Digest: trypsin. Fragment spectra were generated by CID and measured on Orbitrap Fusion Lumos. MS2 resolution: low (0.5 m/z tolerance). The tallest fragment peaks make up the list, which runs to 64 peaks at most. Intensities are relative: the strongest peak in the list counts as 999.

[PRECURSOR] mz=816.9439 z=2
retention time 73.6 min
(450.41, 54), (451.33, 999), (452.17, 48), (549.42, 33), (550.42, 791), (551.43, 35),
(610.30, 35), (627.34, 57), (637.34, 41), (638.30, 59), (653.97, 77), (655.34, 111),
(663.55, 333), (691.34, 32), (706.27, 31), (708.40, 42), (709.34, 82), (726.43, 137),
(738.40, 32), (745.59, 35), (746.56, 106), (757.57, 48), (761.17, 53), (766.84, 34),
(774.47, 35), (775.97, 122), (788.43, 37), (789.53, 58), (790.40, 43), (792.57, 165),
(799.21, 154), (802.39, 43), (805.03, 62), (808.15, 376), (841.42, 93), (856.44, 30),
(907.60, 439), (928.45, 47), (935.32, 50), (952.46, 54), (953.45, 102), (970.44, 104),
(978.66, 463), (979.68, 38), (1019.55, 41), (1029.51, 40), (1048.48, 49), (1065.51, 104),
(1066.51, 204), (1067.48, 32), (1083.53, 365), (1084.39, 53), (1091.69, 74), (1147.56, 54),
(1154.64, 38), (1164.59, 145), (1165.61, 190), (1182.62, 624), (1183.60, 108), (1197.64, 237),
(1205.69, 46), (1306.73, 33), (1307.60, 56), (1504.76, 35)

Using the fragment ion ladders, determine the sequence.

Neutral precursor mass: 1631.873 Da, from m/z 816.9439 at charge 2+.

In the y series, reading runs from the C-terminus and begins at water plus a proton (19.018):
y1 451.33: +432.31 = K(+304.21)
y2 550.42: +99.09 = V
y3 663.55: +113.13 = L/I
y4 792.57: +129.02 = E
y5 907.60: +115.03 = D
y6 978.66: +71.06 = A
y7 1091.69: +113.03 = L/I
y8 1205.69: +114.00 = N
y9 1306.73: +101.04 = T
Interval from the last y ion to the full peptide (MH+): 326.15 = possibly Y + Y

Reading the b ions from the N-terminus, with a proton (1.007) as the start:
b? 655.34: +654.33 = an unresolved gap
b? 726.43: +71.09 = A
b? 841.42: +114.99 = D
b? 970.44: +129.02 = E
b? 1083.53: +113.09 = L/I
b? 1182.62: +99.09 = V
Delta mass, final b ion to full peptide (MH+ minus water): 432.25 = K(+304.21)

Combined: <326.15>TNLADELVK(tmtpro). These steps give only the mass of each gap. L stands for leucine or isoleucine, which have the same mass.

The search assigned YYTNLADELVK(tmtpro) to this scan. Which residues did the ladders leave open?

The gap of 326.15 is YY, calculated 326.127.
Calculated mass 1631.873 Da; observed 1631.873 Da.

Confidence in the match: 0.99
Marked peaks: y1 451.33, y2 550.42, b10 1182.62, y6 978.66, y5 907.60, precursor-H2O++ 808.15, b9 1083.53, y3 663.55, b9-NH3 1066.51, b10-NH3 1165.61, y4 792.57, b10-H2O 1164.59, b6 726.43, b5 655.34, b10 13C 1183.60, b9-H2O 1065.51, b8 970.44, b8-NH3 953.45, b7 841.42, b6-NH3 709.34, y9++ 653.97, y7 1091.69, b5-NH3 638.30, a5 627.34, b8-H2O 952.46, b9 13C 1084.39, y1 13C 452.17, y8 1205.69, b6-H2O 708.40, b5-H2O 637.34, y6 13C 979.68, a10 1154.64, y2 13C 551.43, y4-H2O 774.47, y9 1306.73, b9-NH3 13C 1067.48